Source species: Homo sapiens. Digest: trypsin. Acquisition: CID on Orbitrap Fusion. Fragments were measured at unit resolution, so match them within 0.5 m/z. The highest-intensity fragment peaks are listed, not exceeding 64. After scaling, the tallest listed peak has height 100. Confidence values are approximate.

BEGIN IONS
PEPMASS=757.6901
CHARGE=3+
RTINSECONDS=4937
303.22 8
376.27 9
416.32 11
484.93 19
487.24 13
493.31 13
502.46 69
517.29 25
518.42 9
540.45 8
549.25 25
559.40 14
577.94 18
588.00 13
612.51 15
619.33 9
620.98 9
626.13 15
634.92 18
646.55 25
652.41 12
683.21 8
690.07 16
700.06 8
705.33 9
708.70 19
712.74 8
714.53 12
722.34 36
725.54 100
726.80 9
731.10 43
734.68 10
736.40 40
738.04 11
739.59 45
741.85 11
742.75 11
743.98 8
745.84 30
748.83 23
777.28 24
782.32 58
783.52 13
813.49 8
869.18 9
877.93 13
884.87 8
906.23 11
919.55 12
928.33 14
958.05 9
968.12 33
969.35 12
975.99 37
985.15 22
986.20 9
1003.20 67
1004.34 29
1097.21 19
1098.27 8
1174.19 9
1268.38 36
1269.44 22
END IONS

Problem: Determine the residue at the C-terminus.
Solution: Arginine, symbol R.

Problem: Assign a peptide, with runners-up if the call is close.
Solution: [TMT6plex]-NSSTYWEGNPEMETLQR [0.99]

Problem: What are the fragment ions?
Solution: 303.22 is y2, 416.32 is y3, 502.46 is y8^2+, 517.29 is y4, 518.42 is y4 iso1, 559.40 is y9^2+, 577.94 is b8^2+, 588.00 is y10^2+, 619.33 is b4, 634.92 is b9^2+, 652.41 is y11^2+, 683.21 is b10^2+, 736.40 is y12-H2O^2+, 777.28 is y6, 782.32 is b5, 813.49 is b12^2+, 906.23 is y7, 928.33 is b14^2+, 968.12 is b6, 975.99 is b15-H2O^2+, 985.15 is b15^2+, 1003.20 is y8, 1004.34 is y8 iso1, 1097.21 is b7, 1098.27 is b7 iso1, 1268.38 is b9, 1269.44 is b9 iso1